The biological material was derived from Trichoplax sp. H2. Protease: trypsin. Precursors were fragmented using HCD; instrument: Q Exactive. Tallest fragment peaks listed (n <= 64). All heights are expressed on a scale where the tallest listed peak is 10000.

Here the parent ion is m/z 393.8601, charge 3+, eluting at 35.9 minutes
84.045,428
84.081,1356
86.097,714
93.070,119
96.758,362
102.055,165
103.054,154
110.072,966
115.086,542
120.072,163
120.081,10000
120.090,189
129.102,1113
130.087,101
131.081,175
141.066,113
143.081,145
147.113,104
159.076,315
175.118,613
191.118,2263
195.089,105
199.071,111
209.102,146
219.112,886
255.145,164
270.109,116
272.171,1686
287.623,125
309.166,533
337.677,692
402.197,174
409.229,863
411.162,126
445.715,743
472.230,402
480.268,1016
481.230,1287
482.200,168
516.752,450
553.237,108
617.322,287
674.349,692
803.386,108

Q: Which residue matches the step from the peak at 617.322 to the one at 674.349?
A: Gap 57.027: glycine (G), residue mass 57.021.

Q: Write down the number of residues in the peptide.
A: Residue count: 11.

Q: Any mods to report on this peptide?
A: No reportable modification.

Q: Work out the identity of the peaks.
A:
* 120.081 = imm(F)
* 191.118 = a2+
* 272.171 = y2+
* 481.230 = y9++
* 480.268 = y4+
* 110.072 = imm(H)
* 219.112 = b2+
* 409.229 = y3+
* 445.715 = y8++
* 674.349 = y6+
* 337.677 = y6++
* 175.118 = y1+
* 115.086 = int(AA-CO)
* 309.166 = y5++
* 516.752 = y10++
* 84.045 = imm(E-H2O)
* 472.230 = y9-H2O++
* 159.076 = int(AS)
* 617.322 = y5+
* 131.081 = int(AS-CO)
* 402.197 = y7++
* 102.055 = imm(E)
* 255.145 = y2-NH3+
* 209.102 = int(HA)
* 143.081 = int(AA)
* 411.162 = int(SEGH)
* 141.066 = int(AS-H2O)
* 803.386 = y7+
* 195.089 = int(GH)

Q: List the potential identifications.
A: FAASEGHAHPR
Confidence: very strong

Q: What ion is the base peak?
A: m/z 120.081, ion imm(F), the immonium ion of phenylalanine.

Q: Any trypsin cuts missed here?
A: Zero.